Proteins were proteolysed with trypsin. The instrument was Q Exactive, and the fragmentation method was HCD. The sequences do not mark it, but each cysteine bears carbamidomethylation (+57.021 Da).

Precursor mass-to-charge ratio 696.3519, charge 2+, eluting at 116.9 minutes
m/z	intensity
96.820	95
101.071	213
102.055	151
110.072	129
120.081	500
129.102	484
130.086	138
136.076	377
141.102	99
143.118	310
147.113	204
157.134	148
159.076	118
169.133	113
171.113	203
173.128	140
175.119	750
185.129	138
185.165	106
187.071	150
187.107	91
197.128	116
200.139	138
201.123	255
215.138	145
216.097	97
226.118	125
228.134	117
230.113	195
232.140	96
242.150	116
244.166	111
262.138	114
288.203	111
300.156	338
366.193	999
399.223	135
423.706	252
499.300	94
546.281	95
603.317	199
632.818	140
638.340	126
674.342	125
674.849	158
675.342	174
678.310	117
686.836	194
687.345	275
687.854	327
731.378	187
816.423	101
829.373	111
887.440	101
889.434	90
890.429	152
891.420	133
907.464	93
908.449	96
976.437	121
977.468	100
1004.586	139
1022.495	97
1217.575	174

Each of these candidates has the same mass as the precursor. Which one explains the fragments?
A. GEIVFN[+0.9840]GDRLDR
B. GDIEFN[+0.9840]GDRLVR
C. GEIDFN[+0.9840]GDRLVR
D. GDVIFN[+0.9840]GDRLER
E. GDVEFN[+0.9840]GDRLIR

Answer: A
The number of matched b and y ions is 9 for A, 2 for B, 5 for C, 2 for D and 3 for E.

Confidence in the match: 98%
Fragment matches: 175.119 -> y1, 731.378 -> y6, 366.193 -> y6++, 423.706 -> y7++, 603.317 -> y10++, 187.071 -> b2, 300.156 -> b3, 399.223 -> b4, 1217.575 -> b11, 829.373 -> y7-NH3, 159.076 -> a2, 687.345 -> p-H2O++, 102.055 -> immonium E, 120.081 -> immonium F